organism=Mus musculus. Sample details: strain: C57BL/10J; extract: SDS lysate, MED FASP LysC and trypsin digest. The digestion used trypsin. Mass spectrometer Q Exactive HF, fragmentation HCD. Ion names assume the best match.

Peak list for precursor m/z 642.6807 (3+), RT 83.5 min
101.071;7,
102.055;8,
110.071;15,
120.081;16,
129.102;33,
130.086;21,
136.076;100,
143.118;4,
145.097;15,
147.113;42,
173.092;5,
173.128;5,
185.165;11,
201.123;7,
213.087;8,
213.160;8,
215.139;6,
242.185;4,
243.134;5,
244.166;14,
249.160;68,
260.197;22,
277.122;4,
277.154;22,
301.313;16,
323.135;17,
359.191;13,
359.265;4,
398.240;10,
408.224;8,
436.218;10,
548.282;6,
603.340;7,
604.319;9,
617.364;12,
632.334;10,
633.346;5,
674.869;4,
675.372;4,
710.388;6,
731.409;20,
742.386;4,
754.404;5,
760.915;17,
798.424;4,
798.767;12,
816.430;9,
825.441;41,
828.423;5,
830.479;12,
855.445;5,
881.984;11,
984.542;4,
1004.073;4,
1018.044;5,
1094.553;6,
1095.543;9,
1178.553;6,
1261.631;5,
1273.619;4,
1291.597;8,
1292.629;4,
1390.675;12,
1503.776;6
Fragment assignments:
m/z 147.113: y(1)
m/z 260.197: y(2)
m/z 359.265: y(3)
m/z 617.364: y(10)²⁺
m/z 760.915: y(13)²⁺
m/z 825.441: y(14)²⁺
m/z 881.984: y(15)²⁺
m/z 277.154: b(2)
m/z 129.102: y(1)-H2O
m/z 130.086: y(1)-NH3
m/z 242.185: y(2)-H2O
m/z 816.430: y(14)-H2O²⁺
m/z 249.160: a(2)
m/z 145.097: internal TA-CO
m/z 173.092: internal TA
m/z 185.165: internal IV-CO
m/z 213.160: internal IV
m/z 215.139: internal LE-CO
m/z 243.134: internal LE
m/z 102.055: E immonium
m/z 136.076: Y immonium
Hits:
#1 YLETADYAIREEIVLK	0.99
Modifications: none | Monoisotopic mass: 1925.0146 Da | Mass error: +2.9 ppm | Intensity explained: 58% | Species: Mus musculus | Precursor neutral mass: 1925.020 Da